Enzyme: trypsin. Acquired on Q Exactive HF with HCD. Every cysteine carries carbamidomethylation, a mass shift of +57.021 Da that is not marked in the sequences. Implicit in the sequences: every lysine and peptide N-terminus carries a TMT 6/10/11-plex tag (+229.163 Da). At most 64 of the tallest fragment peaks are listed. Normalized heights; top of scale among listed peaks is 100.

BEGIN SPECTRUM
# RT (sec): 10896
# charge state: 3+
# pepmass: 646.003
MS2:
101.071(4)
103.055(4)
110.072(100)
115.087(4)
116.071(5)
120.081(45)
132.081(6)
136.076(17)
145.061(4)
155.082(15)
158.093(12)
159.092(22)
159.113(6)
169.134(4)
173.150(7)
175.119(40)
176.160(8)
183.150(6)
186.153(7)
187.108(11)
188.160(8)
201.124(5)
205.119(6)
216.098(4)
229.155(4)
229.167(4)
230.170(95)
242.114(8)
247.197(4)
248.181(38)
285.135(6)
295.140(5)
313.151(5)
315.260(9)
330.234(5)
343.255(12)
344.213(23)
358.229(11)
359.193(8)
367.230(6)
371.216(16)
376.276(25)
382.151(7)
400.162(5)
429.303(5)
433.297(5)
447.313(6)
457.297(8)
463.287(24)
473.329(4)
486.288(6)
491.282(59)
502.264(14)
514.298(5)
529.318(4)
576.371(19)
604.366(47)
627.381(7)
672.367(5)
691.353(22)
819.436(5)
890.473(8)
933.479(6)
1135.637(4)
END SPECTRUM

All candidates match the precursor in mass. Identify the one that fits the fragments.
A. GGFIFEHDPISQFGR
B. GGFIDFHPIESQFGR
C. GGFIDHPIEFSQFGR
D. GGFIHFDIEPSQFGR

D, namely GGFIHFDIEPSQFGR. Compare the matched b and y ions: 4 for A, 6 for B, 4 for C and 8 for D.

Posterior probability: 99%
Annotated peaks:
| m/z | ion |
|---|---|
| 110.072 | H immonium |
| 230.170 | tag ion |
| 491.282 | b(3) |
| 604.366 | b(4) |
| 120.081 | F immonium |
| 175.119 | y(1) |
| 463.287 | a(3) |
| 344.213 | b(2) |
| 691.353 | y(6) |
| 576.371 | a(4) |
| 371.216 | b(5)^2+ |
| 502.264 | b(7)^2+ |
| 158.093 | y(1)-17 |
| 933.479 | y(8) |
| 285.135 | internal HF |
| 313.151 | internal PSQ |
| 400.162 | internal HFD |
| 295.140 | internal PSQ-18 |
| 216.098 | internal SQ |
| 101.071 | Q immonium |